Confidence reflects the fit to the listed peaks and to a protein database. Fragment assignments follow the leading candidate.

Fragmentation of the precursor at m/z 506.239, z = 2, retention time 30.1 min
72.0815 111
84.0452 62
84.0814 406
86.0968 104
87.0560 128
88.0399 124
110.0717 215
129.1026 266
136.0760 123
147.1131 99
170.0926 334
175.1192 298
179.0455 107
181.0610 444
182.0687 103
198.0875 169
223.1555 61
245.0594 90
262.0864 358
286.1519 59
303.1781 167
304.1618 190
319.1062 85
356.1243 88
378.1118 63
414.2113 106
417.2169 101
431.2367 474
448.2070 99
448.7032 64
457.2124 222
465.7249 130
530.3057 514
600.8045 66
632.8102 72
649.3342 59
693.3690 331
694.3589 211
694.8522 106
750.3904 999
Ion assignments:
ion	m/z
immonium V	72.0815
immonium Q-NH3	84.0452
a1	87.0560
immonium Y	136.0760
y1	175.1192
b2-CH4SO	198.0875
b2-NH3	245.0594
b2	262.0864
y2-NH3	286.1519
y2	303.1781
b3	319.1062
y3-NH3	414.2113
y3	431.2367
y4	530.3057
y5	693.3690
y6	750.3904
ID: NM(ox)GYVQQR (almost certain, 99%)
Modified residues: oxidation on M2
Elemental formula: C41H66N14O14S
Bond coverage: 6 of 7
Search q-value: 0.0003
From protein: Mitotic checkpoint protein BUB3 (BUB3, O43684)
Protein positions: 166-173
Observed mass: 1010.463 Da
Order not shown by the fragments: N1-M2

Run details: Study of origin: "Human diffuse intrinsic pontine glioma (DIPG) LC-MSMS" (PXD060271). Derived from Homo sapiens. The digesting enzyme was trypsin. Instrument = Q Exactive HF; fragmentation = HCD.